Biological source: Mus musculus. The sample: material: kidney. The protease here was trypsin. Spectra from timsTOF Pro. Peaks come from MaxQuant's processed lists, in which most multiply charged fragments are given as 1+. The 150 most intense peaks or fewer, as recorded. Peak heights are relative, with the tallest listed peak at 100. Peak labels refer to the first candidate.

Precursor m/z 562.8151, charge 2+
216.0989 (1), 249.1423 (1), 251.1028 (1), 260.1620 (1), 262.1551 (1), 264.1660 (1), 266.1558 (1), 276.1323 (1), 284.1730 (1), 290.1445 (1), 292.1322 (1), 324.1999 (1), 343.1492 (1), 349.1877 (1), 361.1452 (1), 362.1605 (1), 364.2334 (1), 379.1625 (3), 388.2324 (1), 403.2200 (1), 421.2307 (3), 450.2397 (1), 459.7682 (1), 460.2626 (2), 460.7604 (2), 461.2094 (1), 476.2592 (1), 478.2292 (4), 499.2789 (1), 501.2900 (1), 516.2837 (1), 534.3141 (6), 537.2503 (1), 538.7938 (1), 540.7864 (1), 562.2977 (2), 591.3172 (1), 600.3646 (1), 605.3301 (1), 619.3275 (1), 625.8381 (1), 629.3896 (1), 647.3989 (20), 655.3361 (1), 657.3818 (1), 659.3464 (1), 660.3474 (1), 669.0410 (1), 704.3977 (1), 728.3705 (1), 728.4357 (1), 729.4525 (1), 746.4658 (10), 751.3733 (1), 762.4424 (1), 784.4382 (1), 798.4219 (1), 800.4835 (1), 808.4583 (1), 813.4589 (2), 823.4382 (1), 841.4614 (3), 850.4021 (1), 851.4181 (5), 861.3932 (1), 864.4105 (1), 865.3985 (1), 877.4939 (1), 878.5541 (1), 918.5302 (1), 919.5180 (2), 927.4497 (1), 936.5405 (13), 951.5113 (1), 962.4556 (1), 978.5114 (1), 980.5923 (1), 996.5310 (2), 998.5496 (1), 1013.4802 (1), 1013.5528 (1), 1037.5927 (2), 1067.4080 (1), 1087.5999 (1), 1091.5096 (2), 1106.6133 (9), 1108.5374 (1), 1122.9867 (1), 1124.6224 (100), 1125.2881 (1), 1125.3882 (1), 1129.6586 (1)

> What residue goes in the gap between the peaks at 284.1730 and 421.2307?
Here the gap is 137.0577, a match for histidine (H) with its residue mass of 137.0589.

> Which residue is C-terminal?
Lysine [K].

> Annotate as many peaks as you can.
{"1124.62": "precursor", "647.40": "y5", "936.54": "y7", "746.47": "y6", "534.31": "y4", "478.23": "b4", "841.46": "b7", "379.16": "b3", "421.23": "y3", "1037.59": "y8", "919.52": "y7-17", "813.46": "a7", "460.26": "y7-17(2+)", "591.32": "b5", "704.40": "b6", "978.51": "b8", "403.22": "y3-18", "501.29": "int ILHH", "284.17": "y2", "324.20": "y5(2+)", "823.44": "b7-18", "364.23": "int ILH"}

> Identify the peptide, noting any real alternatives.
  STW[+3.9949]VILHHK (good, 90%)